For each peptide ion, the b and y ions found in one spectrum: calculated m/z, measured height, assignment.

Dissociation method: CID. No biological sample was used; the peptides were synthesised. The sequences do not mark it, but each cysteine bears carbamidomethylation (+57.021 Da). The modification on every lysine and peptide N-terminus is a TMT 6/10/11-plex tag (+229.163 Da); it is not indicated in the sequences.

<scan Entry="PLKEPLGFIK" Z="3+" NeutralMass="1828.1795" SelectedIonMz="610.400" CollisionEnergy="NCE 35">
<Mz>463.807 568.876 903.586 693.450 670.921 376.276 399.286 489.360 597.387 695.447 512.334 636.428 727.463 926.608 806.534 440.307 751.989 1032.629 797.565 452.297 188.642 1340.834 516.818 1136.744</Mz>
<rel>1000 730 670 580 400 370 290 270 260 250 190 170 110 110 80 70 70 70 40 30 20 20 10 10</rel>
<ion>"b4^2" "b6^2" "y6" "y4" "b8^2" "y1" "b3^2" "y2" "b7^2" "y8^2" "b5^2" "y3" "b9^2" "b4" "y5" "b2" "y9^2" "y7" "b3" "y6^2" "y1^2" "b8" "y7^2" "b6"</ion>
</scan>

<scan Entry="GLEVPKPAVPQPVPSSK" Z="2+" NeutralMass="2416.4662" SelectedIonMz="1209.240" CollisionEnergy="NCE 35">
<Mz>1068.625 1349.856 647.393 1082.697 1335.783 843.514 1771.088 895.551 1790.094 945.085 1574.967 628.387 529.318 1250.787 1167.693 886.048 787.987 376.276 463.308 675.431 1889.162 400.276 723.958 1021.606 550.340 668.395 1009.606 1066.148 1179.750 1693.041 625.897 725.440 746.461 847.024 1446.908</Mz>
<rel>1000 880 750 460 430 400 400 390 330 260 250 240 230 170 130 110 60 40 40 40 40 30 30 30 20 20 20 20 20 20 10 10 10 10 10</rel>
<ion>"y8" "b9" "y4" "b6" "y11" "y6" "b13" "y13^2" "y13" "y14^2" "b11" "b4" "b3" "b8" "y9" "b13^2" "b11^2" "y1" "y2" "b9^2" "y14" "b2" "b10^2" "b16^2" "y3" "y11^2" "y15^2" "y16^2" "b7" "y12" "b8^2" "b5" "y5" "y12^2" "b10"</ion>
</scan>

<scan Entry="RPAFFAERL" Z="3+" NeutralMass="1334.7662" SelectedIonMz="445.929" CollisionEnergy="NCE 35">
<Mz>524.792 488.283 460.271 635.351 424.753 288.203 417.246 351.218 386.271 782.420 318.179 950.509 193.639 277.684 475.758 242.166 554.361 701.430 848.498 919.535</Mz>
<rel>1000 400 360 350 300 270 130 100 100 90 60 60 50 50 30 20 20 10 10 10</rel>
<ion>"b7^2" "y4" "b6^2" "y5" "b5^2" "y2" "y3" "b4^2" "b1" "y6" "y5^2" "y8" "b1^2" "b3^2" "y8^2" "b2^2" "b3" "b4" "b5" "b6"</ion>
</scan>

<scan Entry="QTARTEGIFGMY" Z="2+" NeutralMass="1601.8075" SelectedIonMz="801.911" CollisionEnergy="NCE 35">
<Mz>711.374 645.854 617.343 1086.610 458.756 543.809 530.314 916.505 686.415 1245.593 1290.700 1144.546 487.267 459.276 572.776 1233.679 623.300 358.229 517.212 787.462 973.526 917.407 687.317 1073.508 313.122 537.258 630.296 1421.741</Mz>
<rel>1000 570 390 190 180 180 170 160 120 120 110 100 90 80 80 80 70 60 60 50 50 40 30 30 20 20 20 20</rel>
<ion>"b11^2" "b10^2" "b9^2" "b8" "b6^2" "b8^2" "b3" "b6" "b4" "y11" "b10" "y10" "b7^2" "b2" "y10^2" "b9" "y11^2" "b1" "y4" "b5" "b7" "y8" "y6" "y9" "y2" "y9^2" "y5" "b11"</ion>
</scan>

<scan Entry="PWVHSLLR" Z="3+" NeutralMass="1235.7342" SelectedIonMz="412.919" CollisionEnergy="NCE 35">
<Mz>488.319 612.371 375.218 313.193 513.302 625.378 401.287 288.203 362.727 175.119 475.276 531.819 418.734 244.663 327.223 724.446</Mz>
<rel>1000 700 640 430 330 250 210 60 60 50 50 50 40 20 20 20</rel>
<ion>"y4" "b3" "b4^2" "y5^2" "b2" "y5" "y3" "y2" "y6^2" "y1" "b6^2" "b7^2" "b5^2" "y4^2" "b1" "y6"</ion>
</scan>

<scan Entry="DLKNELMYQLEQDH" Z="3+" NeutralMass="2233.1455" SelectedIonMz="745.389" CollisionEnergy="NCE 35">
<Mz>1040.045 797.439 918.503 651.878 853.981 982.532 586.358 529.816 733.410 345.197 271.104 932.411 528.205 641.289 710.314 465.295 653.293 1063.451 399.162 408.273 458.281 888.943 945.485 1058.625 1171.709 1176.535 1302.749 588.771 769.348 815.539</Mz>
<rel>1000 510 400 350 270 260 220 190 110 70 60 50 40 40 40 30 30 30 20 20 20 20 20 20 20 20 20 10 10 10</rel>
<ion>"b13^2" "b9^2" "b11^2" "b7^2" "b10^2" "b12^2" "b6^2" "b5^2" "b8^2" "b1" "y2" "y7" "y4" "y5" "y11^2" "b4^2" "y10^2" "y8" "y3" "b3^2" "b2" "y12^2" "y13^2" "b5" "b6" "y9" "b7" "y9^2" "y6" "b3"</ion>
</scan>